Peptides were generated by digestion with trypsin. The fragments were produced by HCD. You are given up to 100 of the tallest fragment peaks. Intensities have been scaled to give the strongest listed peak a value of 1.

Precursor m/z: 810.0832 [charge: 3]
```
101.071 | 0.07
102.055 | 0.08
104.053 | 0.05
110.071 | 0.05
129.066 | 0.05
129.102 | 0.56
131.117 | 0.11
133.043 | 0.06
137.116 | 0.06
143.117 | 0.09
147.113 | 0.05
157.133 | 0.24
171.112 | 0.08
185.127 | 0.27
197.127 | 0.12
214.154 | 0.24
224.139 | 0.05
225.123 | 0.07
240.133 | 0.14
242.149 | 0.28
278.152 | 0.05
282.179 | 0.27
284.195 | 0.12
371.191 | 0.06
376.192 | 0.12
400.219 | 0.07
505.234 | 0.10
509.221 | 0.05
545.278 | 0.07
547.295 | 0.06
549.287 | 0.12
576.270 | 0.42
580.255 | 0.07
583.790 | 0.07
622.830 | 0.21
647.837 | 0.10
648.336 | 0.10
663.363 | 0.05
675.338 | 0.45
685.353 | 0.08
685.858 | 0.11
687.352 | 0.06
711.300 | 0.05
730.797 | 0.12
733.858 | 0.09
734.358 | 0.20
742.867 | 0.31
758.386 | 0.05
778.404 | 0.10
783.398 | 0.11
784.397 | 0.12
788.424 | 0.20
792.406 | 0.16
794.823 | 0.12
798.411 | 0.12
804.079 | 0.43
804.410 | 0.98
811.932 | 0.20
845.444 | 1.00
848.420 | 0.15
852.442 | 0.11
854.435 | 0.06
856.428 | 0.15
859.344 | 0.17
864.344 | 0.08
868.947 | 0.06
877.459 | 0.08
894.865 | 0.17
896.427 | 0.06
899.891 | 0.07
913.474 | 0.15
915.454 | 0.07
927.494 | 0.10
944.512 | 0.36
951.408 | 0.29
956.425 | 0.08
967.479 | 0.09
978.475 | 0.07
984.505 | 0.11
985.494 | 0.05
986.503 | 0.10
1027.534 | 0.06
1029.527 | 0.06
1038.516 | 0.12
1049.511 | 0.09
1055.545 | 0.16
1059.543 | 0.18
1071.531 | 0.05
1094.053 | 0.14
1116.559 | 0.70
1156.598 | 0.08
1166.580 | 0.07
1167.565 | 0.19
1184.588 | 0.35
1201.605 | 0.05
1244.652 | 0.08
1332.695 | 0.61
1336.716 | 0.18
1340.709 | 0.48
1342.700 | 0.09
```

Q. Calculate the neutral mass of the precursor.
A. Neutral mass = 3 × (m/z − 1.00728) = 2427.228 Da.

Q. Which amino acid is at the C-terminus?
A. Arginine, written R.

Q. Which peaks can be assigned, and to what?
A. 376.192 [y3+], 505.234 [y4+], 576.270 [y5+], 675.338 [y6+], 788.424 [y7+], 845.444 [y8+], 944.512 [y9+], 1059.543 [y10+], 1116.559 [y11+], 1244.652 [y12+], 622.830 [y12++], 687.352 [y13++], 758.386 [y15++], 1029.527 [y20++], 1094.053 [y21++], 242.149 [b2+], 371.191 [b3+], 913.474 [b8+], 984.505 [b9+], 1055.545 [b10+], 1184.588 [b11+], 685.353 [b13++], 742.867 [b14++], 792.406 [b15++], 877.459 [b17++], 224.139 [b2-H2O+], 225.123 [b2-NH3+], 967.479 [b9-NH3+], 1038.516 [b10-NH3+], 1166.580 [b11-H2O+], 1167.565 [b11-NH3+], 583.790 [b11-H2O++], 647.837 [b12-H2O++], 648.336 [b12-NH3++], 733.858 [b14-H2O++], 734.358 [b14-NH3++], 783.398 [b15-H2O++], 868.947 [b17-NH3++], 101.071 [a1+], 214.154 [a2+], 1156.598 [a11+], 804.079 [p-H2O+++], 804.410 [p-NH3+++], 143.117 [GL-CO internal], 171.112 [GL internal], 284.195 [LVA internal], 400.219 [AAEK internal], 102.055 [immonium E], 685.858 [b13++ iso1]

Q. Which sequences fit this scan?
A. QLESVRAEAAEKGDVGLVAENSR
P(correct): 99%
Runners-up: nothing close

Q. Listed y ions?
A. y3, y4, y5, y6, y7, y8, y9, y10, y11, y12, y13, y15, y20 and y21.